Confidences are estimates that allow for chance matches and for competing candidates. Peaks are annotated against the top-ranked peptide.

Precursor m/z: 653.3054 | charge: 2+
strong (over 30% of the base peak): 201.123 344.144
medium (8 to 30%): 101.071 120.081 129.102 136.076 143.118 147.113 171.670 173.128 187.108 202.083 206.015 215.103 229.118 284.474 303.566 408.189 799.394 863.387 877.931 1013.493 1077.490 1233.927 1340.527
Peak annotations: y1 +K at 147.11, y7 at 863.39, y9 +DV at 1077.49, b2 +DI at 229.12, b3 +D at 344.14, y1-H2O at 129.10, y7-CH4SO at 799.39, y9-CH4SO at 1013.49, a2 at 201.12, DV-CO internal at 187.11, DV internal at 215.10, imm(F) at 120.08, imm(Y) at 136.08
Suggested sequence: DIDVYM[Oxidation]GTFTK
Conf.: 90%
Competing matches: -
Molecular formula: C58H88N12O20S
Calculated monoisotopic mass: 1304.5959 Da
Error: +0.3 ppm
Bonds covered: 4 of 10
From protein: Serine palmitoyltransferase long chain base subunit 3 (SPTLC3, A0ABI0NZP2)
Protein's organism: Bos taurus
Precursor neutral mass: 1304.596 Da

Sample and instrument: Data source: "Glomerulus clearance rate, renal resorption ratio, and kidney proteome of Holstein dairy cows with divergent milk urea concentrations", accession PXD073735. Sampled organism(s): Bos taurus. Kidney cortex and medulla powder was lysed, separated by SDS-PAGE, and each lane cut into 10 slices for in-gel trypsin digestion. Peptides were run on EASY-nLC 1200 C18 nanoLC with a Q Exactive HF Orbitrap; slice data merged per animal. The sample: strain: German Holstein; material: kidney cortex and medulla; medium: total mixed ration, 15% crude protein. The digesting enzyme was trypsin. The mass spectrometer was Q Exactive HF.